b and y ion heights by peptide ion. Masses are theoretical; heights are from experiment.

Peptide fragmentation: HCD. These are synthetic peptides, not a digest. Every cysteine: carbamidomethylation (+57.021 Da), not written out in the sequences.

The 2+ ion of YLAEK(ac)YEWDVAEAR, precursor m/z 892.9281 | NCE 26
1138.516 [999] "y9+"
975.453 [599] "y8+"
846.410 [470] "y7+"
1308.622 [390] "y10+"
277.155 [350] "b2+"
1508.702 [330] "y12+"
660.331 [280] "y6+"
446.236 [240] "y4+"
1437.664 [230] "y11+"
545.304 [170] "y5+"
246.156 [160] "y2+"
647.340 [150] "b5+"
348.192 [140] "b3+"
654.815 [120] "y10++"
375.199 [110] "y3+"
477.234 [90] "b4+"
754.854 [90] "y12++"
175.119 [60] "y1+"
810.403 [60] "b6+"
939.446 [60] "b7+"
719.336 [50] "y11++"
811.396 [40] "y13++"
1125.525 [30] "b8+"
1240.552 [30] "b9+"
1339.620 [20] "b10+"

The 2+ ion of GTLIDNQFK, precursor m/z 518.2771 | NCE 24
651.310 [999] "y5+"
764.394 [819] "y6+"
439.243 [420] "y7++"
877.478 [270] "y7+"
272.160 [220] "b3+"
159.076 [170] "b2+"
536.283 [130] "y4+"
385.245 [80] "b4+"
147.113 [70] "y1+"
294.181 [70] "y2+"
382.701 [40] "y6++"
489.766 [30] "y8++"
500.271 [30] "b5+"
422.240 [20] "y3+"

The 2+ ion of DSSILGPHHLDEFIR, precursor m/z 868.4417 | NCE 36
929.484 [999] "y7+"
1220.617 [861] "y10+"
564.314 [797] "y4+"
792.425 [553] "y6+"
1333.701 [446] "y11+"
1163.596 [436] "y9+"
175.119 [404] "y1+"
290.098 [383] "b3+"
610.812 [298] "y10++"
667.354 [287] "y11++"
679.341 [276] "y5+"
1066.543 [276] "y8+"
435.271 [234] "y3+"
533.775 [234] "y8++"
465.246 [202] "y7++"
582.301 [170] "y9++"
403.182 [128] "b4+"
807.400 [96] "b8+"
1172.569 [96] "b11+"
203.066 [85] "b2+"
288.203 [74] "y2+"
723.896 [74] "y12++"
767.412 [64] "y13++"
810.928 [64] "y14++"
944.458 [64] "b9+"
516.266 [42] "b5+"
1057.542 [42] "b10+"
1301.612 [42] "b12+"
1448.680 [42] "b13+"
573.288 [32] "b6+"
1446.785 [32] "y12+"
651.310 [21] "b12++"

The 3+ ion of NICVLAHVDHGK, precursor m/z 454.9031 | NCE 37
341.193 [999] "y3+"
763.385 [639] "y7+"
692.347 [609] "y6+"
456.220 [589] "y4+"
204.134 [559] "y2+"
876.469 [559] "y8+"
555.289 [539] "y5+"
346.677 [440] "y6++"
382.196 [350] "y7++"
147.113 [210] "y1+"
488.272 [200] "y9++"
228.134 [170] "b2+"
438.738 [170] "y8++"
568.287 [120] "y10++"
388.165 [40] "b3+"
975.537 [40] "y9+"

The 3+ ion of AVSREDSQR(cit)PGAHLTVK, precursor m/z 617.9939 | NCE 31
822.483 [999] "y8+"
411.745 [649] "y8++"
873.406 [310] "b8+"
745.348 [130] "b7+"
725.430 [120] "y7+"
658.315 [110] "b6+"
171.113 [100] "b2+"
147.113 [70] "y1+"
1030.491 [60] "b9+"
437.207 [40] "b8++"
597.372 [40] "y5+"
347.229 [30] "y3+"
373.177 [30] "b7++"
460.313 [30] "y4+"
543.289 [30] "b5+"
668.409 [30] "y6+"
841.434 [30] "y15++"
246.181 [20] "y2+"
515.749 [20] "b9++"
803.900 [20] "b15++"

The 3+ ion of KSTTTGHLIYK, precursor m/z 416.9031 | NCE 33
310.176 [999] "y2+"
147.113 [716] "y1+"
357.182 [492] "b7++"
536.344 [403] "y4+"
713.358 [373] "b7+"
831.472 [373] "y7+"
730.425 [358] "y6+"
932.520 [358] "y8+"
423.260 [283] "y3+"
413.725 [239] "b8++"
466.764 [224] "y8++"
576.299 [164] "b6+"
673.403 [164] "y5+"
416.240 [149] "y7++"
337.205 [134] "y5++"
560.803 [134] "y10++"
826.442 [119] "b8+"
365.716 [89] "y6++"
517.287 [75] "y9++"
216.134 [45] "b2+"
418.230 [30] "b4+"
551.798 [30] "b10++"
939.526 [30] "b9+"

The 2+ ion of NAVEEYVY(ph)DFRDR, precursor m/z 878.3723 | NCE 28
785.832 [999] "y11++"
951.372 [899] "y6+"
285.156 [869] "b3+"
186.087 [849] "b2+"
1471.589 [669] "y10+"
175.119 [629] "y1+"
1213.504 [629] "y8+"
1050.440 [569] "y7+"
821.351 [529] "y12++"
1342.546 [480] "y9+"
593.315 [460] "y4+"
736.298 [400] "y10++"
1581.626 [390] "b12+"
607.255 [350] "y8++"
671.777 [330] "y9++"
414.198 [290] "b4+"
543.241 [260] "b5+"
706.304 [260] "b6+"
708.342 [110] "y5+"

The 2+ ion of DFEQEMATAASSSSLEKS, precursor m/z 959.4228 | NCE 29
1067.521 [999] "y11+"
1138.559 [999] "y12+"
1269.599 [709] "y13+"
895.437 [649] "y9+"
824.400 [629] "y8+"
966.474 [579] "y10+"
649.246 [440] "b5+"
263.103 [420] "b2+"
234.145 [330] "y2+"
392.145 [310] "b3+"
1398.642 [280] "y14+"
363.187 [240] "y3+"
737.368 [220] "y7+"
780.287 [200] "b6+"
476.271 [190] "y4+"
563.304 [190] "y5+"
851.324 [190] "b7+"
650.336 [170] "y6+"
520.204 [150] "b4+"

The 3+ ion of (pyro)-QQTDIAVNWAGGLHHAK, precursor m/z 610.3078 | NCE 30
630.833 [999] "y12++"
240.098 [709] "b2+"
456.173 [589] "b4+"
719.395 [480] "y7+"
790.432 [420] "y8+"
595.315 [400] "y11++"
545.781 [390] "y10++"
687.375 [260] "y13++"
341.146 [220] "b3+"
744.889 [200] "y14++"
795.413 [180] "y15++"
1090.554 [170] "y10+"
355.209 [160] "y3+"
976.511 [160] "y9+"
488.759 [130] "y9++"
218.150 [120] "y2+"
492.268 [110] "y4+"
147.113 [100] "y1+"
569.257 [100] "b5+"
662.373 [70] "y6+"
395.720 [50] "y8++"
640.294 [50] "b6+"
360.201 [40] "y7++"
605.352 [40] "y5+"
1189.623 [40] "y11+"
1260.660 [20] "y12+"